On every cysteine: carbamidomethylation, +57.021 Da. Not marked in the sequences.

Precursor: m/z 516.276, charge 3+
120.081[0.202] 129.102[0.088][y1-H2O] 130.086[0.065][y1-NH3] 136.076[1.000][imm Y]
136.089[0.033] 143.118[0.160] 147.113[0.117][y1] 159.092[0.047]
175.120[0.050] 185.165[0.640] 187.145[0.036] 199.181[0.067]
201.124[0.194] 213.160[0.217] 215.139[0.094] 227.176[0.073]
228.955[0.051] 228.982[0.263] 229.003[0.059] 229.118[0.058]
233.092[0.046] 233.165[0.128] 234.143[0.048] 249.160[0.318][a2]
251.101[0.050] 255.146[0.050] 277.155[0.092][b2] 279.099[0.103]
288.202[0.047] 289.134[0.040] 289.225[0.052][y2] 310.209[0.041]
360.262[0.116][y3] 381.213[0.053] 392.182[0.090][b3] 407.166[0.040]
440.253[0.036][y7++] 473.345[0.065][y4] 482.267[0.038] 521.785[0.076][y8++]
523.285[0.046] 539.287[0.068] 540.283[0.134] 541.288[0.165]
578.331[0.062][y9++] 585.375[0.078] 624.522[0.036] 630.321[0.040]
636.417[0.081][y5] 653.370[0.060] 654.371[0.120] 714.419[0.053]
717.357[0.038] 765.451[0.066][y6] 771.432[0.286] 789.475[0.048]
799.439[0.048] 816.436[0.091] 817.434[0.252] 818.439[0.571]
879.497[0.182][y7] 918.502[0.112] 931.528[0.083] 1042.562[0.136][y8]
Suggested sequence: IYDLYNEYIAK(+14.02)K - 90%
Mods: methylation on K11 | Formula: C74H111N15O21 | Calculated mass: 1545.8079 Da | Explained intensity: 33% | Cleavages seen: 10 of 11 | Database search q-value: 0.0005 | Order taken from the database: I1-Y2

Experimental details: Conditions of this sample: organism: Metallosphaera javensis; material: whole cells; treatment: none (host monoculture). Enzyme used for proteolysis: trypsin. Mass spectrometer: Orbitrap Exploris 480. Fragmentation method: HCD.